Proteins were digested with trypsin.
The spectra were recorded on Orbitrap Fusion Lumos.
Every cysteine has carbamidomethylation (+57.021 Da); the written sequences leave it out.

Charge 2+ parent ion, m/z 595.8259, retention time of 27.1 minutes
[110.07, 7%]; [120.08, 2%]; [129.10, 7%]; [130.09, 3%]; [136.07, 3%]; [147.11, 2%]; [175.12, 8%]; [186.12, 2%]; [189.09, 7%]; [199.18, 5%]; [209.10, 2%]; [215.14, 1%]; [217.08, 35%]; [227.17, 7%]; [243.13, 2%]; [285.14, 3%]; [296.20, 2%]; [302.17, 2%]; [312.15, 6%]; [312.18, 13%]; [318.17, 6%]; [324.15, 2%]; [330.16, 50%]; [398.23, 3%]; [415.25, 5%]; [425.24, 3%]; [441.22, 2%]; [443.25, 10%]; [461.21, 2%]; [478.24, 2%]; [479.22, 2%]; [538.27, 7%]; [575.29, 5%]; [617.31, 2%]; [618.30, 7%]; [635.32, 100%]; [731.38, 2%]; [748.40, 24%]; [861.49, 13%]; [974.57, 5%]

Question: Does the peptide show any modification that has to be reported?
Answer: Modifications to report: none.

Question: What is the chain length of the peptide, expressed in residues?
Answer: Number of residues: 10.

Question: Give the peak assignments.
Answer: y1 (175.12), y2 (312.18), y3 (441.22), y4 (538.27), y5 (635.32), y5++ (318.17), y6 (748.40), y7 (861.49), y8 (974.57), b2 (217.08), b3 (330.16), b4 (443.25), y5-H2O (617.31), y5-NH3 (618.30), y6-NH3 (731.38), b3-H2O (312.15), b4-H2O (425.24), a2 (189.09), a3 (302.17), a4 (415.25), internal LL-CO (199.18), internal EL-CO (215.14), internal LL (227.17), internal EL (243.13), internal PPE (324.15), internal PPEH (461.21), Imm-H (110.07)

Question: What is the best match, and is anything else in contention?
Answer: SELLLPPEHR [confident, 99%]